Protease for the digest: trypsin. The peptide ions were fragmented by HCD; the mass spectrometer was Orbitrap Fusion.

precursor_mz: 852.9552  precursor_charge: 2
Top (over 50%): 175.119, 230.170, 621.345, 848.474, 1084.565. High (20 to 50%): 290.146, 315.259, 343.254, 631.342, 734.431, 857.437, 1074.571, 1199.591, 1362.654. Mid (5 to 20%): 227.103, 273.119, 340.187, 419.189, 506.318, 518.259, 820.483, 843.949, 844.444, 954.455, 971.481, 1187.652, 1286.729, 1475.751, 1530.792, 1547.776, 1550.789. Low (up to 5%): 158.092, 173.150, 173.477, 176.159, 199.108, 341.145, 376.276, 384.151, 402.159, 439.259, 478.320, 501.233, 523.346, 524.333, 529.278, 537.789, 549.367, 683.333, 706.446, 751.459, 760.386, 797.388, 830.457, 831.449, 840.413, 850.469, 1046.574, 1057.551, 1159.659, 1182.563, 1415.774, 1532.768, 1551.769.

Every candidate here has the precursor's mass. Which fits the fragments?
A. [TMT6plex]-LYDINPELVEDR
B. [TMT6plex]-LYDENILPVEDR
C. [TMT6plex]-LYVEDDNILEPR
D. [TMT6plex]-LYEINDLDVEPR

Candidate A: [TMT6plex]-LYDINPELVEDR.

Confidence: 0.99
Ions assigned: 621.345 b3, 848.474 b5, 1084.565 y9, 175.119 y1, 230.170 intact tag, 343.254 b1, 1362.654 y11, 857.437 y7, 290.146 y2, 1074.571 b7, 734.431 b4, 315.259 a1, 631.342 y5, 1199.591 y10, 971.481 y8, 506.318 b2, 1187.652 b8, 844.444 parent-NH3^2, 954.455 y8-NH3, 843.949 parent-H2O^2, 227.103 internal PE, 1286.729 b9, 1530.792 b11, 820.483 a5, 340.187 internal PEL, 273.119 y2-NH3, 518.259 y4, 419.189 y3, 158.092 y1-NH3, 478.320 a2, 840.413 y7-NH3, 1046.574 a7, 1415.774 b10, 199.108 internal PE-CO, 830.457 b5-H2O, 402.159 y3-NH3, 831.449 b5-NH3, 341.145 internal NPE, 1057.551 b7-NH3, 1182.563 y10-NH3, 760.386 y6, 1159.659 a8, 439.259 internal PELV, 501.233 y4-NH3